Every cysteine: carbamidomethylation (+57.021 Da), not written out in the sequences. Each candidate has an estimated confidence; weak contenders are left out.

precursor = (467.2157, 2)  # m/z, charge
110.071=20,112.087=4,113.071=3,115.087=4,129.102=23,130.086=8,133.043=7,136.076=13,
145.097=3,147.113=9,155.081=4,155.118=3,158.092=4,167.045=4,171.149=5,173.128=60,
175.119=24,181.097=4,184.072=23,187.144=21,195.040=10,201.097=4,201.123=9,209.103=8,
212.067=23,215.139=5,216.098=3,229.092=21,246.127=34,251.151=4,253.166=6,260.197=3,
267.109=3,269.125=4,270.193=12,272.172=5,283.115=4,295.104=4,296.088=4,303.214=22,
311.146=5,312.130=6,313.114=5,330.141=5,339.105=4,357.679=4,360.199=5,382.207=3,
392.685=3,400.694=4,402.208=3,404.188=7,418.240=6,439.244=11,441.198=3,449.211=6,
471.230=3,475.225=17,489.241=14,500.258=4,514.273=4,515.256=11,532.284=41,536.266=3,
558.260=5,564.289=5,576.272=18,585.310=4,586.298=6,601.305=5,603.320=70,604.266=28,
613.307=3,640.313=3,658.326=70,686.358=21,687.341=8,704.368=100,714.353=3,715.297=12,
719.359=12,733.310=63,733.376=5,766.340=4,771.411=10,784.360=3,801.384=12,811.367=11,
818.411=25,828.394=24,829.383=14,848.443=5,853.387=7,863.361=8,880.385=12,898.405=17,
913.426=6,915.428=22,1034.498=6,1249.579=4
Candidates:
* SLEDENAR (98%)
PTMs: none
Formula: C36H60N12O17
Calculated mass: 932.4199 Da
Precursor mass error: -3.3 ppm
Intensity explained: 18%
Cleavages seen: 5 of 7
Observed mass: 932.417 Da
Fragment assignments: 112.09 is imm. R-NH3, 158.09 is y(1)-NH3, 173.13 is a(2), 175.12 is y(1), 201.12 is b(2), 360.20 is y(3), 471.23 is y(4)-H2O, 489.24 is y(4), 604.27 is y(5), 715.30 is y(6)-H2O, 733.31 is y(6)

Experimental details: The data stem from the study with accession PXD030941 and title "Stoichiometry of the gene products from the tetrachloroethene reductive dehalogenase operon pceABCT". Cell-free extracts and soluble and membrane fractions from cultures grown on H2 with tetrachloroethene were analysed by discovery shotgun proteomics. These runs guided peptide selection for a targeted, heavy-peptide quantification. Protease for the digest: trypsin. The experiment used Orbitrap Exploris 480 as its mass spectrometer.